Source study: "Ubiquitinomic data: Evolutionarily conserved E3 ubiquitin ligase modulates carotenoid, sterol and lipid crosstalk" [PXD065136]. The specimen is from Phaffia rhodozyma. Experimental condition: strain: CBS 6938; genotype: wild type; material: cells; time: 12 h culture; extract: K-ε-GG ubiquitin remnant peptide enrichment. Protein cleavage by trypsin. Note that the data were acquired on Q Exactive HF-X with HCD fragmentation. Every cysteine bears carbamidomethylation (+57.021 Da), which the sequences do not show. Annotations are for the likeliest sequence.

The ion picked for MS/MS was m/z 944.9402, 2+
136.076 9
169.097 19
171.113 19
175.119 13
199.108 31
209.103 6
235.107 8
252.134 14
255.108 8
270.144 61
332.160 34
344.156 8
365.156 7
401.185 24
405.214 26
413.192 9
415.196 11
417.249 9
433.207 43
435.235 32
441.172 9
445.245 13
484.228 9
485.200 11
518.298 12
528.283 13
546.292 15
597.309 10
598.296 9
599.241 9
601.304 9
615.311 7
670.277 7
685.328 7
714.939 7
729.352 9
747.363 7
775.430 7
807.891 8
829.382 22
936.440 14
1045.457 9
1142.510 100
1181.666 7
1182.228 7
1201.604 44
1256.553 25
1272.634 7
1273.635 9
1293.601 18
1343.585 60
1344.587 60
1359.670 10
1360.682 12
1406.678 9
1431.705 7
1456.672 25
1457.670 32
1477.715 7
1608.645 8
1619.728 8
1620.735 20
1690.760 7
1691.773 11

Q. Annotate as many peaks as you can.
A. 175.12: y1 | 435.24: y3 | 598.30: y4 | 685.33: y5 | 829.38: y7 | 1045.46: y9 | 1142.51: y10 | 1256.55: y11 | 1343.59: y12 | 1456.67: y13 | 1619.73: y14 | 1690.76: y15 | 199.11: b2 | 270.14: b3 | 433.21: b4 | 546.29: b5 | 747.36: b7 | 252.13: b3-H2O | 415.20: b4-H2O | 528.28: b5-H2O | 615.31: b6-H2O | 729.35: b7-H2O | 171.11: a2 | 405.21: a4 | 518.30: a5 | 169.10: int PA | 235.11: int AY | 332.16: int PAY | 445.25: int PAYL | 136.08: Y immonium | 1344.59: y12 isotope | 1457.67: y13 isotope | 1691.77: y15 isotope

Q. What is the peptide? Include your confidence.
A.
1. TPAYLSNPSEGSSYPYR | 0.99

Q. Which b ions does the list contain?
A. b2, b3, b4, b5 and b7.

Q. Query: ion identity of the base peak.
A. m/z: 1142.510 | Ion: y10 | Description: the last 10 residues (PSEGSSYPYR), charge 1+